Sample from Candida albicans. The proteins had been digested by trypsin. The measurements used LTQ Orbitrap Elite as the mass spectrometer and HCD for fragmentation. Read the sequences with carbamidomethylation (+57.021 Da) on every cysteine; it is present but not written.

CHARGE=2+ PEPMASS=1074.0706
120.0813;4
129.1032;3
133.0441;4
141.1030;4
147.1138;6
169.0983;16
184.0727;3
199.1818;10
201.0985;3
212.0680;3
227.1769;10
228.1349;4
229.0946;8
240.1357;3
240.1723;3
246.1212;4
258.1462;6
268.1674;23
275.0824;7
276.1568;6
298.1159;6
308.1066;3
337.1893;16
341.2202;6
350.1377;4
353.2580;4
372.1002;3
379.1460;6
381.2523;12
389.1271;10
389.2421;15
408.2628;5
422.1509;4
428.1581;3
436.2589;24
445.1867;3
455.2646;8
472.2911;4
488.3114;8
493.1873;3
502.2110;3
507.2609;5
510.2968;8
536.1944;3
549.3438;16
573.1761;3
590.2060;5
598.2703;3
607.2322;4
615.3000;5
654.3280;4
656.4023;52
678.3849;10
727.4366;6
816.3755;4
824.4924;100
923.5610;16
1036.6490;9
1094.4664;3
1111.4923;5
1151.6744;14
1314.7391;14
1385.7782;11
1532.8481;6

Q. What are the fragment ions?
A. Imm-F at 120.0813; y1-H2O at 129.1032; Imm-C(cam) at 133.0441; PA-CO internal at 141.1030; y1 at 147.1138; PA internal at 169.0983; a2 at 199.1818; NN-CO internal at 201.0985; b2 at 227.1769; LN internal at 228.1349; NN internal at 229.0946; APA internal at 240.1357; y2-H2O at 258.1462; VPA internal at 268.1674; NC internal at 275.0824; y2 at 276.1568; CF internal at 308.1066; PAPA internal at 337.1893; b3 at 341.2202; AYD internal at 350.1377; CFA internal at 379.1460; LVPA internal at 381.2523; NNC internal at 389.1271; y3 at 389.2421; NCF internal at 422.1509; PAPAV internal at 436.2589; b4 at 455.2646; y4 at 488.3114; NCFA internal at 493.1873; LNNC internal at 502.2110; PAVIE internal at 510.2968; NNCF internal at 536.1944; PAPAVI internal at 549.3438; b5-NH3 at 598.2703; b5 at 615.3000; y6 at 656.4023; y7 at 727.4366; b7-NH3 at 816.3755; y8 at 824.4924; y9 at 923.5610; y10 at 1036.6490; b9-NH3 at 1094.4664; b9 at 1111.4923; y11 at 1151.6744; y12 at 1314.7391; y13 at 1385.7782; y14 at 1532.8481

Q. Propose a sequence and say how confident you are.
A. ILNNCFAYDLVPAPAVIEK
Confidence in the match: near certain, 99%

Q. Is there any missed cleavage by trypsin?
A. The peptide contains none.